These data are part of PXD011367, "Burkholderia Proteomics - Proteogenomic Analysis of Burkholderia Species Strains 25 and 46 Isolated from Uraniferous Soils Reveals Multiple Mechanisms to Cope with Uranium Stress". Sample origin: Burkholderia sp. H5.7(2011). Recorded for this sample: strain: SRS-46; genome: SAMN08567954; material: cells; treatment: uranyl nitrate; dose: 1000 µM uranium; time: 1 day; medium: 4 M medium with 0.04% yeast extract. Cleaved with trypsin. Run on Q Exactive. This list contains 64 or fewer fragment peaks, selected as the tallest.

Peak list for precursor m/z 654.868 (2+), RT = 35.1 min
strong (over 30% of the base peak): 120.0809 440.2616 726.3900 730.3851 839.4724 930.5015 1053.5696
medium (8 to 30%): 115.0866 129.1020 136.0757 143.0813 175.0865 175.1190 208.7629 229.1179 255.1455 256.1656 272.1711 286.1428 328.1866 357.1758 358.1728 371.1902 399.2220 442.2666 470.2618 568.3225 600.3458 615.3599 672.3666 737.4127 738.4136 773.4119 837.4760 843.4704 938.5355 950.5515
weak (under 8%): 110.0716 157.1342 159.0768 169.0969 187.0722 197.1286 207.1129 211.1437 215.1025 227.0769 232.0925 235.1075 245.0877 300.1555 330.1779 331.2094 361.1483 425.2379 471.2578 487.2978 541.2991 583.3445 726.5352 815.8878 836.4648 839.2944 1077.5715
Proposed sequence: AAIDVLAAQPSPR
Match probability: 99%
Modified residues: none
Chemical formula: C57H97N17O18
Calculated mass: 1307.7197 Da
Intensity explained: 48%
Bond coverage: 7 of 12
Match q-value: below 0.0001
Precursor neutral mass: 1307.721 Da
What each peak is:
115.0866 a2
143.0813 b2
175.1190 y1
215.1025 internal-DV
229.1179 internal-ID
255.1455 y2-17
256.1656 b3
272.1711 y2
300.1555 internal-AID
328.1866 internal-IDV
371.1902 b4
399.2220 internal-AIDV
442.2666 a5
470.2618 b5
583.3445 b6
726.3900 y7
839.4724 y8
938.5355 y9
1053.5696 y10
Looks chimeric with: SGSFSIDQGVGVR (2+), giving b3 232.0925, y3 331.2094, y5 487.2978, y6 615.3599, y7 730.3851, y8 843.4704, y9 930.5015, y10 1077.5715